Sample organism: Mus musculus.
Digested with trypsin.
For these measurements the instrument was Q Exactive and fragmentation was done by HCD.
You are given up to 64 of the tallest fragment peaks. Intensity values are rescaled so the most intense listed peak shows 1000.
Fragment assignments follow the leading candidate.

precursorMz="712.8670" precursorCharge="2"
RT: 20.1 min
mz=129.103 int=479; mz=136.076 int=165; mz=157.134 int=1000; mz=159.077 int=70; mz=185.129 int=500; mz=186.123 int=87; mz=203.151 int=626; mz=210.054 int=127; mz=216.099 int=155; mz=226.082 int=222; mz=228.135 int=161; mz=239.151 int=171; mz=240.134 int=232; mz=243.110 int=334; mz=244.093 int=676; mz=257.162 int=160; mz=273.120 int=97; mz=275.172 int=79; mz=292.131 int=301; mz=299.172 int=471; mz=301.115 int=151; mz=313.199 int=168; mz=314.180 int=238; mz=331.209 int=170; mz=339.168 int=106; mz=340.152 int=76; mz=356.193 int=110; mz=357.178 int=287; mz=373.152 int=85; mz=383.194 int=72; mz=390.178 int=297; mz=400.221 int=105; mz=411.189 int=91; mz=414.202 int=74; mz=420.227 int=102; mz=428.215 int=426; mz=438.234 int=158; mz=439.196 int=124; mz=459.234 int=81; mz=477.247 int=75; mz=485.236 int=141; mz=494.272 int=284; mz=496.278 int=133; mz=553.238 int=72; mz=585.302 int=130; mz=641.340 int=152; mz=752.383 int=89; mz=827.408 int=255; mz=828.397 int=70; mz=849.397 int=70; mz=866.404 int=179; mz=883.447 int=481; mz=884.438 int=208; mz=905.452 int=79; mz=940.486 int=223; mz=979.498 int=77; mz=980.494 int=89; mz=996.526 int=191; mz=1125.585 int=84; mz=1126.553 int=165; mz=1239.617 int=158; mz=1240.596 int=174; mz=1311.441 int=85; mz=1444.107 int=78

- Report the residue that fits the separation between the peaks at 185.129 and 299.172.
  The match is asparagine (N): gap 114.043, residue mass 114.043.

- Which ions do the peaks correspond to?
  y2 at 275.172 | y3 at 438.234 | y4 at 585.302 | y6 at 827.408 | y6(2+) at 414.202 | y7 at 940.486 | y8 at 1126.553 | y9 at 1240.596 | b2 at 185.129 | b3 at 299.172 | b4 at 485.236 | y1-18 at 129.103 | y2-18 at 257.162 | y3-18 at 420.227 | a2 at 157.134 | internal-INQ at 356.193 | internal-NQF at 390.178 | internal-QFY at 439.196 | internal-NQFY at 553.238 | immonium Y at 136.076

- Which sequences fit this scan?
  ALNE[+57.0215]INQFYQK
Conf.: 85%
Competing matches: other 15%

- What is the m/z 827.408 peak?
  The ion at m/z 827.408 is y6, corresponding to the last 6 residues (NQFYQK), charge 1+.

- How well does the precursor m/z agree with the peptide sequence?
  The calculated m/z is 712.8621, so the error is +6.9 ppm.